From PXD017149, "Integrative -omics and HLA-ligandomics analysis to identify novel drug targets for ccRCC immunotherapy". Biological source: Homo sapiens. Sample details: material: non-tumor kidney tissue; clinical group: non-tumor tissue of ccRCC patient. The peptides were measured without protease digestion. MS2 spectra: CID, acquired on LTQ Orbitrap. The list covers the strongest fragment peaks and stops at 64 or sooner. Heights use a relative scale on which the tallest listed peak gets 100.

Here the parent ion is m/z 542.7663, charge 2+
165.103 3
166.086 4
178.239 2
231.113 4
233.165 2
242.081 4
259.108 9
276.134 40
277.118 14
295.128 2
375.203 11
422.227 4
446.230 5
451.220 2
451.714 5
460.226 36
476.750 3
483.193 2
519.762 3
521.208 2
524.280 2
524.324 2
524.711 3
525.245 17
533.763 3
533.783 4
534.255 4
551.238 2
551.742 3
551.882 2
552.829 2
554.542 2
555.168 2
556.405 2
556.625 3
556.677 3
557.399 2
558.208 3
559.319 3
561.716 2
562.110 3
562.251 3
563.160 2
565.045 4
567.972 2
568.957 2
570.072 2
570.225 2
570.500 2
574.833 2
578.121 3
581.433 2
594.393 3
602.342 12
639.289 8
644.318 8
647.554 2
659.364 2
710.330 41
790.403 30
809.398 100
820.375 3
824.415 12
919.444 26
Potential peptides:
  FQVARGMEF [99%]
Elemental formula: C49H73N13O13S; Theoretical neutral mass: 1083.5172 Da; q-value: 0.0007; Measured neutral mass: 1083.518 Da
Identified fragments:
m/z 809.40: y7
m/z 710.33: y6
m/z 276.13: b2
m/z 460.23: b8++
m/z 790.40: b7
m/z 919.44: b8
m/z 277.12: y2-H2O
m/z 602.34: b5
m/z 375.20: b3
m/z 259.11: b2-NH3
m/z 639.29: y5
m/z 451.71: b8-NH3++
m/z 534.26: precursor-NH3++
m/z 166.09: y1
m/z 533.76: precursor-H2O++
m/z 451.22: b8-H2O++
m/z 295.13: y2
m/z 659.36: b6
m/z 483.19: y4